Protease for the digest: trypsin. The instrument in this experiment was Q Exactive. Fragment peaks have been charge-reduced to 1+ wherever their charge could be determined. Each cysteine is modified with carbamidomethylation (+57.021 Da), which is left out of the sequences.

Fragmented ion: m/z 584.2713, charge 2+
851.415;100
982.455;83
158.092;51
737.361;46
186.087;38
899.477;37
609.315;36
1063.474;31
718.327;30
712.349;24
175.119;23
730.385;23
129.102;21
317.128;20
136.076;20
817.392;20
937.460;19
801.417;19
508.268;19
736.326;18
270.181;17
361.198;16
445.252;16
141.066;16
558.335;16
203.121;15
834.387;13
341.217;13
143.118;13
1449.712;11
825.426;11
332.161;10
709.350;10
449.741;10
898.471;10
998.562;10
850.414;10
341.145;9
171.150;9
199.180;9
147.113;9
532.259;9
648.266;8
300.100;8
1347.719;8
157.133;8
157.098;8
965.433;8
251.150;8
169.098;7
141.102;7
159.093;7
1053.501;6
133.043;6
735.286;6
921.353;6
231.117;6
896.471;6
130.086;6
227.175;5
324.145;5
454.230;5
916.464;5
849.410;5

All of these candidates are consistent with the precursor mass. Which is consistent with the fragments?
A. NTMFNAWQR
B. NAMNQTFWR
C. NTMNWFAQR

The answer is B.

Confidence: secure, 99%
Annotated peaks:
| m/z | ion |
|---|---|
| 158.09 | a2+ |
| 159.09 | immonium W |
| 175.12 | y1+ |
| 186.09 | b2+ |
| 300.10 | b3-NH3+ |
| 317.13 | b3+ |
| 361.20 | y2+ |
| 508.27 | y3+ |
| 609.32 | y4+ |
| 834.39 | y6-NH3+ |
| 851.42 | y6+ |
| 965.43 | y7-NH3+ |
| 982.46 | y7+ |
| 1053.50 | y8+ |